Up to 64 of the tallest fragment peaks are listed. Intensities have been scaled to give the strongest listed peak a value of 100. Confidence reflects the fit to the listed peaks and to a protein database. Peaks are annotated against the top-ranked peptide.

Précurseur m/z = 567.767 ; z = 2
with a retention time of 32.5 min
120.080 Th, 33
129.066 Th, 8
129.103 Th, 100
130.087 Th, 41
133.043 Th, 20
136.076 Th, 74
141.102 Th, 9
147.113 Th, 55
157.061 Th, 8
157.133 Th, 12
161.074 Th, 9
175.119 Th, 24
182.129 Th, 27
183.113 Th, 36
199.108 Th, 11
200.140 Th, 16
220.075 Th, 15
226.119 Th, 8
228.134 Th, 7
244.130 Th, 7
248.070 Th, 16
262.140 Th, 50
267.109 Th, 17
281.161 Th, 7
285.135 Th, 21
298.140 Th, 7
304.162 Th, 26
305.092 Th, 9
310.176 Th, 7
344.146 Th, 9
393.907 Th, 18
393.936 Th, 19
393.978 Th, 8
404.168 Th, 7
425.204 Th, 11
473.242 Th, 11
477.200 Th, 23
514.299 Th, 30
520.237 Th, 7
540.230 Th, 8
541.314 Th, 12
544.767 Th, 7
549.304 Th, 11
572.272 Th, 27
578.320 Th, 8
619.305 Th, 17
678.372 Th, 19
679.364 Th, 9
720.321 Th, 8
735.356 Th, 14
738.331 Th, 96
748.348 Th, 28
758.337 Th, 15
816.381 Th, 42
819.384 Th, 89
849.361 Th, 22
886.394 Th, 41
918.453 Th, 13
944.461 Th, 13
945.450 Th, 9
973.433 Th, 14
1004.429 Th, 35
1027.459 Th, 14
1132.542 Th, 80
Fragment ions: y1 +R = 175.119, y2 +E = 304.162, y4 +TD = 520.237, y5 +V = 619.305, y6 +E = 748.348, y7 +A = 819.384, y8 +V = 918.453, b3-18 = 298.140
Suggested sequence: DTVAEVTDER
Reliability: 0.90
Chemical formula: C45H75N13O21; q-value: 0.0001; Precursor neutral mass: 1133.519 Da; Order not shown by the fragments: D1-T2, T7-D8

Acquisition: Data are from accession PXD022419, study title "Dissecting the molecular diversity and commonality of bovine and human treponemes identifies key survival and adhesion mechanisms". Experimental condition: organism: Treponema phagedenis; material: cell pellet. Proteolysis: trypsin. The experiment used Q Exactive as its mass spectrometer.